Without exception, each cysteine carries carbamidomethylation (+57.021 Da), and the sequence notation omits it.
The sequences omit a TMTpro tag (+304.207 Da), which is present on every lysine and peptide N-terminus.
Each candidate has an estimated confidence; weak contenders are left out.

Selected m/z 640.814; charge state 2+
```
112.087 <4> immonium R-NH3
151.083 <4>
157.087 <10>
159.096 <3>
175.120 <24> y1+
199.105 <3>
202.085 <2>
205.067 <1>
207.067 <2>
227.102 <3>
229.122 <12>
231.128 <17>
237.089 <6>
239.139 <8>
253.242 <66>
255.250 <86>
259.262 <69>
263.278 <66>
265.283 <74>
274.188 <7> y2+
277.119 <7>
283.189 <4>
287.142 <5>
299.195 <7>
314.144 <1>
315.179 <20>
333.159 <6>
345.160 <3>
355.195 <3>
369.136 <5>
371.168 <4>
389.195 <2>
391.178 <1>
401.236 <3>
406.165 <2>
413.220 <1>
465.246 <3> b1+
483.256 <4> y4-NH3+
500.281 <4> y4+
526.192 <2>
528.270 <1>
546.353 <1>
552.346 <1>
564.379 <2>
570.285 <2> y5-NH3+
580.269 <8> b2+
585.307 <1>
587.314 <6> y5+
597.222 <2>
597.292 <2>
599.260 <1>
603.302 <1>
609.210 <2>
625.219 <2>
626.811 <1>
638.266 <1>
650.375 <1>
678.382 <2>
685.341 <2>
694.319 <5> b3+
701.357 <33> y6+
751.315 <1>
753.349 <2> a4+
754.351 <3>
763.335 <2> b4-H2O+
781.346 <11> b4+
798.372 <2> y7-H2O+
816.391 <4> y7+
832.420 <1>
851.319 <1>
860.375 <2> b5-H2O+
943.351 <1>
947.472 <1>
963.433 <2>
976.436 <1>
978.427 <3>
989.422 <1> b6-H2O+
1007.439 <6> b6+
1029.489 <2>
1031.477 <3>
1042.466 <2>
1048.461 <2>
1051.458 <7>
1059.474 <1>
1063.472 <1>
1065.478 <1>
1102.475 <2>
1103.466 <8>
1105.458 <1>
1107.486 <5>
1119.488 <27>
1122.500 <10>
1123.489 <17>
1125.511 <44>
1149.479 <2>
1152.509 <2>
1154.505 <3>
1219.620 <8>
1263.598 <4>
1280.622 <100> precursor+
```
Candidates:
1) CDNSPEVR (prob. 0.75)
2) none of these (prob. 0.25)
Precursor neutral mass: 1279.613 Da

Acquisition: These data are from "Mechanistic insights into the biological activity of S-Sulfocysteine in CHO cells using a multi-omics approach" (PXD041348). The biological material was derived from Cricetulus griseus. The sample: run type: fraction series; strain: CHO-K1 GS; material: cells; extract: tryptic peptides, high pH reversed-phase fraction; fraction: fraction 1. Cleaved with trypsin. Acquisition instrument: timsTOF Pro.